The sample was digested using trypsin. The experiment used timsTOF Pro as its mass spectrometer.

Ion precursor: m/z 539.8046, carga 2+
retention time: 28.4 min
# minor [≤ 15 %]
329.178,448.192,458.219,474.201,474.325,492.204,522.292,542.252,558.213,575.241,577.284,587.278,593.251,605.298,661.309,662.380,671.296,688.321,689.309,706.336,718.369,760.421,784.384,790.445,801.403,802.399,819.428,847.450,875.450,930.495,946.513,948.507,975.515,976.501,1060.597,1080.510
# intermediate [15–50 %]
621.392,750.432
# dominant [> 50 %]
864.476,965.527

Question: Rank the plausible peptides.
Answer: ITNEFTLIK (99%)

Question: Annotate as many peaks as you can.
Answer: 474.33 (y(4)), 621.39 (y(5)), 750.43 (y(6)), 864.48 (y(7)), 965.53 (y(8)), 329.18 (b(3)), 458.22 (b(4)), 605.30 (b(5)), 706.34 (b(6)), 819.43 (b(7)), 847.45 (y(7)-NH3), 948.51 (y(8)-NH3), 587.28 (b(5)-H2O), 688.32 (b(6)-H2O), 689.31 (b(6)-NH3), 801.40 (b(7)-H2O), 802.40 (b(7)-NH3), 492.20 (internal TNEF)

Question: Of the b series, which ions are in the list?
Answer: b3, b4, b5, b6 and b7.

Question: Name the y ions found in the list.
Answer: y4, y5, y6, y7 and y8.